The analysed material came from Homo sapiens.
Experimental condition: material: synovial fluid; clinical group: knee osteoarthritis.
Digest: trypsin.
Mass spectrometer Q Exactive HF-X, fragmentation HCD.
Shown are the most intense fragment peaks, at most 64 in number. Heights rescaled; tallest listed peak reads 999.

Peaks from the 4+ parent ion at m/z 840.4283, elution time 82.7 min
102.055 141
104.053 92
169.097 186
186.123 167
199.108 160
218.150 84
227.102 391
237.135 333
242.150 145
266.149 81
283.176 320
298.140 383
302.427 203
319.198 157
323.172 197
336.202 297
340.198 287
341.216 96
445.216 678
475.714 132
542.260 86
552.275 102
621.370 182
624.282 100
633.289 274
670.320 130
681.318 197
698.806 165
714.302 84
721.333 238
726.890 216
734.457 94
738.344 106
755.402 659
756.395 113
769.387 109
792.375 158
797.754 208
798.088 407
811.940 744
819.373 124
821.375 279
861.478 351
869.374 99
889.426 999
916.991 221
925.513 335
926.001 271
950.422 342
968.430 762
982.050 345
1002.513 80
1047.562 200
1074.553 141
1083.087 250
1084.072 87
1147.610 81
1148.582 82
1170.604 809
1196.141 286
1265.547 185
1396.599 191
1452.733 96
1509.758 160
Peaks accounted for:
218.150  y2 +AK
319.198  y3 +T
721.333  y7
792.375  y8 +A
889.426  y9 +P
445.216  y9²⁺
1002.513  y10 +L
1170.604  y12 +PA
726.890  y14²⁺ +PK[+57.0215]
755.402  y15²⁺ +G
811.940  y16²⁺ +L
861.478  y17²⁺ +V
925.513  y18²⁺ +Q
982.050  y19²⁺ +L
1047.562  y20²⁺ +M
1083.087  y21²⁺ +A
1147.610  y22²⁺ +E
1196.141  y23²⁺ +P
797.754  y23³⁺
237.135  b2 +VH
336.202  b3 +V
552.275  b5 +SE
681.318  b6 +E
738.344  b7 +G
968.430  b9 +TE
1265.547  b12 +PEA
633.289  b12²⁺
1396.599  b13 +M
698.806  b13²⁺
819.373  b15²⁺ +LQ
916.991  y18-NH3²⁺
821.375  b8-H2O
950.422  b9-H2O
475.714  b9-H2O²⁺
624.282  b12-H2O²⁺
169.097  int(PA)
199.108  int(EP-CO)
227.102  int(EP)
242.150  int(LQ)
283.176  int(PK[+57.0215])
298.140  int(PEA)
340.198  int(GPK[+57.0215])
341.216  int(LQV)
670.320  int(PEAMLQ)
102.055  Imm-E
104.053  Imm-M
798.088  y23³⁺ isotope
Sequences that fit:
  VHVSEEGTEPEAMLQVLGPK[+57.0215]PALPAGTEDTAK (prob. 75%)
Precursor neutral mass: 3357.684 Da